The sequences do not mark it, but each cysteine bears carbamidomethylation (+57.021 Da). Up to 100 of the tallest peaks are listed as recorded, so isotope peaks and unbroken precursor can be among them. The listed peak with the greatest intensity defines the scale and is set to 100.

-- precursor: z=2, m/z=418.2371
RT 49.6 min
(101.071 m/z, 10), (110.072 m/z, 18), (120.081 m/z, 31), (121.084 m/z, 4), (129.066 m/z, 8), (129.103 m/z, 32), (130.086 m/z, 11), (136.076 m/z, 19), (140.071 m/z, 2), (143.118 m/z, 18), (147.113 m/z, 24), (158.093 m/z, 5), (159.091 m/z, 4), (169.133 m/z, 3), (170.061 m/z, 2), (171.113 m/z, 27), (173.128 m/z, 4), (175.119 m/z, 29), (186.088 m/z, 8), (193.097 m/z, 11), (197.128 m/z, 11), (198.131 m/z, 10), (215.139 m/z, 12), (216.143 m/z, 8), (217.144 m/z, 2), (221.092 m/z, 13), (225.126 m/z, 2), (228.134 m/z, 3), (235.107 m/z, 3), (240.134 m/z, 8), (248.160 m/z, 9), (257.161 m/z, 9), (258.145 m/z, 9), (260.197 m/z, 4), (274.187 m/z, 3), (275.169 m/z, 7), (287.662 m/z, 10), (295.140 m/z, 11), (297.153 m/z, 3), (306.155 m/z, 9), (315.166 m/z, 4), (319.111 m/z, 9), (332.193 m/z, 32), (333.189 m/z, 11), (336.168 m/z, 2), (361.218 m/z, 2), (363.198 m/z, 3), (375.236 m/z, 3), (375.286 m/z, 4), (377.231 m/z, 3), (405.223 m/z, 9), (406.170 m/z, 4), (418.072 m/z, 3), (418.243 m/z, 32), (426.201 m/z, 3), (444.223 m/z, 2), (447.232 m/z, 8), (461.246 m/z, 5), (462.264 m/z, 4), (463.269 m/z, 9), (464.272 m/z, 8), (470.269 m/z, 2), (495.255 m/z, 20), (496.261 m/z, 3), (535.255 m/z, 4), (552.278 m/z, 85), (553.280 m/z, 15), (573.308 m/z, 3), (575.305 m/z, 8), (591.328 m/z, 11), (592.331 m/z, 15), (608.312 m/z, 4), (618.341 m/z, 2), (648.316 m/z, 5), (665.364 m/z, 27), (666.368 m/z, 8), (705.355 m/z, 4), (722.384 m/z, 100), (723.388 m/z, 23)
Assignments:
y1 +K	147.11
y2 +Q	275.17
y3 +G	332.19
y4 +Y	495.26
y5 +G	552.28
y6 +I	665.36
y7 +G	722.38
b2 +LG	171.11
y1-H2O	129.10
y1-NH3	130.09
y2-H2O	257.16
y2-NH3	258.15
y3-NH3	315.17
y5-NH3	535.26
y7-NH3	705.36
a2	143.12
int GQ-CO	158.09
int GQ	186.09
int GY-CO	193.10
int GY	221.09
int GIG	228.13
int GYGQ	406.17
imm(Q)	101.07
imm(Y)	136.08
y4 isotope	496.26
y5 isotope	553.28
y6 isotope	666.37
y7 isotope	723.39
Likeliest peptide: LGIGYGQK [very strong]
PTMs: none
Molecular formula: C38H62N10O11
Calculated monoisotopic mass: 834.4600 Da
Precursor mass error: -0.4 ppm
Neutral mass: 834.460 Da

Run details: Proteolysis: trypsin. Run on Q Exactive.